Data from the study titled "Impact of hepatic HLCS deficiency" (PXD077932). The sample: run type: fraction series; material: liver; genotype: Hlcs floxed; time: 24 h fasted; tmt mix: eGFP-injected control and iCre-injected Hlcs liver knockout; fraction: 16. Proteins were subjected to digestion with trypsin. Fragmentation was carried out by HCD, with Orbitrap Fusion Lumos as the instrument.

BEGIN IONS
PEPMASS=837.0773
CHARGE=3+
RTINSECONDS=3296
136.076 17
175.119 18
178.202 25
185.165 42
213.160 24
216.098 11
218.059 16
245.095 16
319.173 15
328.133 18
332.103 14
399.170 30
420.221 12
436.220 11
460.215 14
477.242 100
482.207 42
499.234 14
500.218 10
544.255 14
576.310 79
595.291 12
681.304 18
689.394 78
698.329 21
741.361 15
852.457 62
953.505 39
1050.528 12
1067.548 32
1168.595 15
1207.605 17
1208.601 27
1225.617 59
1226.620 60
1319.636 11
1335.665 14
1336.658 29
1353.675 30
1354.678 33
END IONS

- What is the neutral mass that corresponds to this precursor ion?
  2508.210 Da, from (m/z − 1.00728) × 3.

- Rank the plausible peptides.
  VLGC[Carbamidomethyl]NPGPM[Oxidation]TLQGTNTYLVGTGSR
How sure: 90%

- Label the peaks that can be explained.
  y5 at 477.242, y6 at 576.310, y7 at 689.394, y8 at 852.457, y12 isotope at 1226.620, y12 at 1225.617, a2 at 185.165, y9 at 953.505, y13 isotope at 1354.678, y10 at 1067.548, y13 at 1353.675, internal PGPM[Oxidation] at 399.170, y13-NH3 at 1336.658, y12-NH3 at 1208.601, b2 at 213.160, b7 at 698.329, b7-NH3 at 681.304, y1 at 175.119, y12-H2O at 1207.605, Y immonium at 136.076, internal PM[Oxidation] at 245.095, internal GC[Carbamidomethyl] at 218.059, y3 at 319.173, y11 at 1168.595, internal GC[Carbamidomethyl]N at 332.103, b5 at 544.255, y5-NH3 at 460.215, y13-H2O at 1335.665, y4 at 420.221, y10-NH3 at 1050.528, internal TN at 216.098, internal PGPM[Oxidation]T at 500.218

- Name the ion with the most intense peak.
  m/z 477.242 is identified as y5, representing the last 5 residues (GTGSR), charge 1+.